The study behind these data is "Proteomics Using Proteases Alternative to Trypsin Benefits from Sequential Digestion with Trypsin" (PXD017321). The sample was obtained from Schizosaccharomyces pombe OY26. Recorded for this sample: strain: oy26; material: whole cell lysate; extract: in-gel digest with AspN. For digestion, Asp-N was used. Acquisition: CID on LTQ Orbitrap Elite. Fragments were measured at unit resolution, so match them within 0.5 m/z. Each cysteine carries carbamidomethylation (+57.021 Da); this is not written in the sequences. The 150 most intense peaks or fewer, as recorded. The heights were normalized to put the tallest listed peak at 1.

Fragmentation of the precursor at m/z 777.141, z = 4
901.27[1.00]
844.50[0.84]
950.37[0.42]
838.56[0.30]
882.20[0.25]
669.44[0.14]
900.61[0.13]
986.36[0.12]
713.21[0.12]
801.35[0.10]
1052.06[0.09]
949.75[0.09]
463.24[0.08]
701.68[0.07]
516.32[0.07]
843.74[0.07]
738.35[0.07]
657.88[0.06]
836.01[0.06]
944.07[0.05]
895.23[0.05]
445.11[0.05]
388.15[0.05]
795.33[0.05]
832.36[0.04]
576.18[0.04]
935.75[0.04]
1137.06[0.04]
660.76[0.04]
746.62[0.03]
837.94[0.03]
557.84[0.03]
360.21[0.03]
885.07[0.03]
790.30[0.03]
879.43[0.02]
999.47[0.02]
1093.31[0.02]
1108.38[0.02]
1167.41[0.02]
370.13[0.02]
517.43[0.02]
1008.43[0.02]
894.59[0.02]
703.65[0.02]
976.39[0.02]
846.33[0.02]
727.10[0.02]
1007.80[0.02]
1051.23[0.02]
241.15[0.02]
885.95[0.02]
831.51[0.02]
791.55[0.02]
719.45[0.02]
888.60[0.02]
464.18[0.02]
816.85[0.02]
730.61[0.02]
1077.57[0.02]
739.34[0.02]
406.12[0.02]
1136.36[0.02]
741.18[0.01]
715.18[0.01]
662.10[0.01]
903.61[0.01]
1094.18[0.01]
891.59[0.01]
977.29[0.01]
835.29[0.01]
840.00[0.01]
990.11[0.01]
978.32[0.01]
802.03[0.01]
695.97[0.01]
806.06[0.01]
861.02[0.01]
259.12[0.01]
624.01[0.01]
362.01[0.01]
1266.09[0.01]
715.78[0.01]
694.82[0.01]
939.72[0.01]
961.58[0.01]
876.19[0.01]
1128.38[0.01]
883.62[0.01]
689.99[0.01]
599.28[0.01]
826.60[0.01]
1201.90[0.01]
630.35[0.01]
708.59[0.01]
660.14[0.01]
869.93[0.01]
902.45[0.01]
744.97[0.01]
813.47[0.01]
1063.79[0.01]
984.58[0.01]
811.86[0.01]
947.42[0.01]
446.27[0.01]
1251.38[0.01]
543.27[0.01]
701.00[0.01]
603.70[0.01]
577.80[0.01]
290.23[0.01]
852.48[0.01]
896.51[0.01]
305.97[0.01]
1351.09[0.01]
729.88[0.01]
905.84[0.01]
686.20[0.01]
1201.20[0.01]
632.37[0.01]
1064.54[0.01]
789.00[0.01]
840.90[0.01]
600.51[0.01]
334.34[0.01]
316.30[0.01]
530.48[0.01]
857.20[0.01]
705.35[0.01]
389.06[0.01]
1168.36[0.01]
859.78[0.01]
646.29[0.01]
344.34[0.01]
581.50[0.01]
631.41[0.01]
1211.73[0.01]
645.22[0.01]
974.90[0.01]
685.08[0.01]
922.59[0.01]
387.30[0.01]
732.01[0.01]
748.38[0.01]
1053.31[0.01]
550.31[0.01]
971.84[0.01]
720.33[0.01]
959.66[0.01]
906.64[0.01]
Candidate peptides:
#1 (+42.01)-DTFGIEEGLMTTVHATTATQKTVDGPSKK (confidence 80%)
Precursor neutral mass: 3104.535 Da
Annotation: [(516.32, "y_5"), (885.07, "y_17(2+)"), (935.75, "y_18(2+)"), (657.88, "y_19(3+)"), (1108.38, "y_21(2+)"), (801.35, "y_23(3+)"), (844.50, "y_24(3+)"), (882.20, "y_25(3+)"), (901.27, "y_26(3+)"), (463.24, "b_4"), (576.18, "b_5"), (669.44, "b_12(2+)"), (713.21, "y_7-17"), (388.15, "b_3-18"), (445.11, "b_4-18"), (986.36, "y_19(2+) or b_9-18"), (389.06, "b_3-18 iso1"), (446.27, "b_4-18 iso1"), (464.18, "b_4 iso1"), (517.43, "y_5 iso1")]